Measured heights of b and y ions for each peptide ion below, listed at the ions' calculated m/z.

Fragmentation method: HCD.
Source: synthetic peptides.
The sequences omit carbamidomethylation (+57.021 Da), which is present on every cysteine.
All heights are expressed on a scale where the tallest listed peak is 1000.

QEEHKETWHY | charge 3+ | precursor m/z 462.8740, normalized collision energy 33
182.081 [750] y1
258.108 [40] b2
303.637 [20] y4++
319.140 [1000] y2
391.177 [20] b6++
432.206 [140] y6++
500.735 [310] y7++
505.219 [210] y3
524.210 [90] b4
565.257 [50] y8++
603.270 [60] b9++
606.267 [240] y4
629.778 [30] y9++
735.310 [310] y5
863.405 [170] y6

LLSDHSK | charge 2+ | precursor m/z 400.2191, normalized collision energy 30
147.113 [30] y1
227.175 [130] b2
234.145 [90] y2
287.135 [20] y5++
343.677 [50] y6++
371.204 [300] y3
486.231 [60] y4
573.263 [1000] y5
686.347 [470] y6

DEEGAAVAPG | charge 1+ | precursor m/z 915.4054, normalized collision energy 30
173.092 [400] y2
244.129 [140] y3
245.077 [200] b2
374.119 [140] b3
431.141 [200] b4
502.178 [420] b5
573.215 [1000] b6
672.284 [360] b7

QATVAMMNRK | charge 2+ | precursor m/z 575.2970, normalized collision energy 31
147.113 [70] y1
200.103 [230] b2
301.151 [100] b3
303.214 [10] y2
340.173 [30] y5++
375.691 [120] y6++
400.219 [50] b4
417.257 [100] y3
425.225 [80] y7++
475.749 [130] y8++
502.244 [200] b9++
511.268 [70] y9++
548.297 [260] y4
679.338 [440] y5
733.337 [60] b7
750.375 [1000] y6
849.443 [320] y7
950.491 [600] y8
1021.528 [110] y9

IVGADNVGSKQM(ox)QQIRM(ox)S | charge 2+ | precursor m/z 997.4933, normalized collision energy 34
213.160 [849] b2
253.085 [61] y2
270.181 [1000] b3
341.218 [182] b4
409.186 [758] y3
456.245 [333] b5
522.270 [455] y4
570.288 [485] b6
591.292 [61] y9++
634.808 [61] y10++
650.329 [333] y5
663.319 [182] y11++
669.357 [515] b7
712.853 [151] y12++
726.378 [91] b8
769.874 [333] y13++
778.388 [424] y6
793.404 [30] b15++
813.410 [91] b9
862.906 [91] y15++
871.454 [182] b16++
891.417 [606] y16++
940.951 [182] y17++
1069.564 [212] b11
1181.577 [182] y9
1268.609 [91] y10
1325.630 [636] y11
1424.698 [91] y12
1538.741 [91] y13
1585.800 [61] b15
1781.827 [30] y16

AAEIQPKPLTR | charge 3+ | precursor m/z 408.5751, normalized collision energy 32
143.081 [180] b2
175.119 [100] y1
243.655 [20] y4++
272.124 [30] b3
276.167 [30] y2
307.703 [20] y5++
356.229 [110] y6++
389.251 [30] y3
420.259 [20] y7++
476.801 [60] y8++
486.303 [460] y4
541.322 [110] y9++
576.840 [110] y10++
614.398 [70] y5
711.451 [1000] y6
839.510 [70] y7
952.594 [20] y8

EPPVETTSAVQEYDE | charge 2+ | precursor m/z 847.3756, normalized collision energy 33
148.060 [420] y1
227.103 [120] b2
263.087 [1000] y2
423.224 [430] b4
426.151 [330] y3
552.266 [120] b5
754.362 [90] b7
841.394 [160] b8
912.431 [690] b9
1011.499 [510] b10
1139.558 [140] b11
1268.600 [120] b12

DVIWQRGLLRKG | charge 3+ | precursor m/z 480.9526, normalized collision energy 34
204.134 [20] y2
215.103 [120] b2
400.267 [30] y7++
464.296 [130] y8++
473.319 [20] y4
557.336 [790] y9++
613.878 [1000] y10++
643.425 [40] y6
663.412 [10] y11++

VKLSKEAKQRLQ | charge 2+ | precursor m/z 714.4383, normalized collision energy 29
147.076 [30] y1
228.171 [290] b2
341.255 [220] b3
416.262 [150] y3
428.287 [60] b4
500.799 [40] y8++
544.320 [510] y4
556.382 [190] b5
584.862 [150] b10++
600.857 [1000] y10++
641.404 [480] b11++
664.904 [470] y11++
672.415 [210] y5
685.424 [130] b6
743.452 [460] y6
756.461 [100] b7
872.495 [620] y7
884.556 [100] b8
1000.590 [280] y8
1012.615 [60] b9
1087.622 [670] y9
1200.706 [420] y10

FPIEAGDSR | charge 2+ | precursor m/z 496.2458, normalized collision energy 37
175.119 [90] y1
245.128 [240] b2
262.151 [1000] y2
358.213 [20] b3
377.178 [10] y3
422.712 [110] y8++
434.199 [90] y4
487.255 [30] b4
505.237 [390] y5
634.279 [850] y6
730.341 [20] b7
747.363 [610] y7
844.416 [150] y8

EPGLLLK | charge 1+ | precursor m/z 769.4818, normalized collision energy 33
147.113 [269] y1
227.103 [38] b2
260.197 [481] y2
284.124 [115] b3
373.281 [692] y3
397.208 [327] b4
486.365 [154] y4
510.292 [711] b5
543.386 [404] y5
623.376 [385] b6
640.439 [1000] y6

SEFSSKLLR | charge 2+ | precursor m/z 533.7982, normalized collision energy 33
175.119 [240] y1
217.082 [680] b2
288.203 [120] y2
308.711 [40] y5++
352.227 [190] y6++
364.150 [110] b3
401.287 [160] y3
425.761 [710] y7++
451.182 [40] b4
490.282 [90] y8++
529.382 [190] y4
616.414 [460] y5
703.446 [990] y6
779.393 [30] b7
850.515 [1000] y7

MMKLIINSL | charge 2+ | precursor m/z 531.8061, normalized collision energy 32
132.102 [520] y1
219.134 [1000] y2
263.088 [160] b2
333.177 [140] y3
391.183 [140] b3
504.267 [700] b4
617.351 [750] b5
730.435 [350] b6
800.524 [260] y7
844.478 [150] b7
931.565 [170] y8